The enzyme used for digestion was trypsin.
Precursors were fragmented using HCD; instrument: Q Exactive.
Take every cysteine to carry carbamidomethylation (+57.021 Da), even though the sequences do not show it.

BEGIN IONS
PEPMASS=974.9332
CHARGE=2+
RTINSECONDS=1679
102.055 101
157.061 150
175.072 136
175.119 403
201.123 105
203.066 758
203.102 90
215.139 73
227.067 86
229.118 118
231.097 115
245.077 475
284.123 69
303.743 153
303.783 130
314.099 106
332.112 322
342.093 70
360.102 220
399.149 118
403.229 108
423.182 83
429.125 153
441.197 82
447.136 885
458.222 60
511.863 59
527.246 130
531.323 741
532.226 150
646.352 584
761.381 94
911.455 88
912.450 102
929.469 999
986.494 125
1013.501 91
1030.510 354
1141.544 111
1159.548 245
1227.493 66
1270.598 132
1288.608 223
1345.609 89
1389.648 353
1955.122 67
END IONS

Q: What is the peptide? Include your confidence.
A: SDEDITEETPADDKVER
Match probability: 0.99

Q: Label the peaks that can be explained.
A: y8 (929.469) | b4 (447.136) | b2 (203.066) | y4 (531.323) | y5 (646.352) | DE internal (245.077) | y1 (175.119) | y9 (1030.510) | y12 (1389.648) | b3 (332.112) | y10 (1159.548) | y11 (1288.608) | DED internal (360.102) | b4-H2O (429.125) | a2 (175.072) | y11-H2O (1270.598) | PADDK internal (527.246) | DI internal (229.118) | PADD internal (399.149) | TE internal (231.097) | y10-H2O (1141.544) | y3 (403.229) | b3-H2O (314.099) | DI-CO internal (201.123) | y8-NH3 (912.450) | immonium E (102.055) | y6 (761.381) | TE-CO internal (203.102) | y8-H2O (911.455) | DE-H2O internal (227.067) | IT internal (215.139) | DED-H2O internal (342.093) | PAD internal (284.123) | DDKV internal (458.222)